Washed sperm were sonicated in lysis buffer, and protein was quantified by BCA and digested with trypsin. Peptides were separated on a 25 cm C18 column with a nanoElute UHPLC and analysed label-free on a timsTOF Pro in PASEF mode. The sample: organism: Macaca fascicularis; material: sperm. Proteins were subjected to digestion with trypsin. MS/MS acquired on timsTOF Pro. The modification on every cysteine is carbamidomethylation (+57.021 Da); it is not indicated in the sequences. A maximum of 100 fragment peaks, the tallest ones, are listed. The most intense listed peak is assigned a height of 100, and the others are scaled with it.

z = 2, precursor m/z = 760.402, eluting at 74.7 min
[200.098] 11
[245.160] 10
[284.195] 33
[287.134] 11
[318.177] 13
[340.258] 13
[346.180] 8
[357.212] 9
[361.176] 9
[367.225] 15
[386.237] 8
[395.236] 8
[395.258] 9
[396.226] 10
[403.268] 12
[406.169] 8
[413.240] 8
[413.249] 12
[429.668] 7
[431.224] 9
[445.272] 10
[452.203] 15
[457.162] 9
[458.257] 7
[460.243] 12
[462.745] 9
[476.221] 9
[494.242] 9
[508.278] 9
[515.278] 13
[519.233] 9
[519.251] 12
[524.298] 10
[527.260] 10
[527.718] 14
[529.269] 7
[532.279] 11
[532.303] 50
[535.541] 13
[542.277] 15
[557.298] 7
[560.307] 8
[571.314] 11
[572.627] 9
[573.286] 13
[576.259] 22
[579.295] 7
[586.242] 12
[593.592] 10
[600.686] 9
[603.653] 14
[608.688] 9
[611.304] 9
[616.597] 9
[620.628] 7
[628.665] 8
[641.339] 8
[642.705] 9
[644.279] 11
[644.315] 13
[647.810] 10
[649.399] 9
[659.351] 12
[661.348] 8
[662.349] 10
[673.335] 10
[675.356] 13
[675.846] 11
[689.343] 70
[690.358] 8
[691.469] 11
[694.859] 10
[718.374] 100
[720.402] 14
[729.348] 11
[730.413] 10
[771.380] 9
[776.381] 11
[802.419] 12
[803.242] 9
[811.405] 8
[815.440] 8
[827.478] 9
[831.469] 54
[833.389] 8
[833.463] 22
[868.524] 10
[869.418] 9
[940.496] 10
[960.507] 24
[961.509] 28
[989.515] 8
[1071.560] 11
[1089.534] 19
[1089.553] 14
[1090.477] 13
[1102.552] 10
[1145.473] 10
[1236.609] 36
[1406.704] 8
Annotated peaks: {"y4": 445.272, "y5": 532.303, "y6": 718.374, "y7": 831.469, "y8": 960.507, "y9": 1089.553, "y10": 1236.609, "y11++": 675.356, "y12": 1406.704, "b3": 284.195, "b5": 560.307, "b6": 689.343, "b7": 802.419, "y3-NH3": 357.212, "y5-NH3": 515.278, "y9-H2O": 1071.560, "y12-H2O++": 694.859, "b4-H2O": 413.249, "a6": 661.348, "internal SAQ": 287.134, "internal GLF": 318.177, "y8 iso1": 961.509}
Top candidate: LGLFEELWSAQVK
Match confidence: 0.99
Modified residues: none
Calculated mass: 1518.8082 Da
Matched intensity: 40%
Backbone bonds with an ion: 9 of 12
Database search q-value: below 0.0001
Measured neutral mass: 1518.789 Da